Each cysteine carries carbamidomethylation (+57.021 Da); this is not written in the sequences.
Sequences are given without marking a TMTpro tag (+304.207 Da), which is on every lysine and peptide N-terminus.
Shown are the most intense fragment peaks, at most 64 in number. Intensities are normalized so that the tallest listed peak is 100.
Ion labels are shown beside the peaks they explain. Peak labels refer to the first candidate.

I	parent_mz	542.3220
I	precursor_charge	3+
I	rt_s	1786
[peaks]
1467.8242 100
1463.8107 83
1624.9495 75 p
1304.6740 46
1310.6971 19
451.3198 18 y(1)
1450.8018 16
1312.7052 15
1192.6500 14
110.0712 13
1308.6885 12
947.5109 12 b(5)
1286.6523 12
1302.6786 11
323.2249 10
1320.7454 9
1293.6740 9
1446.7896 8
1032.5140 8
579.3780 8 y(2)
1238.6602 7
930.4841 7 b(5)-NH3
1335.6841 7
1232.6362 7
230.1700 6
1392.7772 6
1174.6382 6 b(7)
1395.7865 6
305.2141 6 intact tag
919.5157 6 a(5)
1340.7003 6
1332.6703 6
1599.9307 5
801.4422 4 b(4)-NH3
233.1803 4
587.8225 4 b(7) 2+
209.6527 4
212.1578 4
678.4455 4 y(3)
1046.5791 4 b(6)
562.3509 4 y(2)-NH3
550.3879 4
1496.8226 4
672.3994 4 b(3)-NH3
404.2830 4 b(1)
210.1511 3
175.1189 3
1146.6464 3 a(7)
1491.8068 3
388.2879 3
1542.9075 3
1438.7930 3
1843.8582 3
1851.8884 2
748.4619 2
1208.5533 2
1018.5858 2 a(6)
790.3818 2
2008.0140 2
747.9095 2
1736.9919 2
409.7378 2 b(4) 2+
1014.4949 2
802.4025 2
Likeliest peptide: VREEEVQK
Confidence: 0.90
Formula: C58[13C]14H123N15[15N]4O22 | Monoisotopic mass: 1623.9441 Da | Precursor mass error: +0.0 ppm | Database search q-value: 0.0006 | Observed mass: 1623.944 Da | Order not fixed by the main ion series: R2-E4

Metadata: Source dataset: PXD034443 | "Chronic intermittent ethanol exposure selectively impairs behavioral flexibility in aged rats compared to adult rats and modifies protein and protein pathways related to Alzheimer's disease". The sample was prepared from Rattus norvegicus. Conditions of this sample: material: hippocampus; time: aged (70 weeks old at start); tmt mix: ethanol gavage and water gavage rats; fraction: 19. The proteins underwent trypsin digestion. The experiment used Q Exactive HF as its mass spectrometer.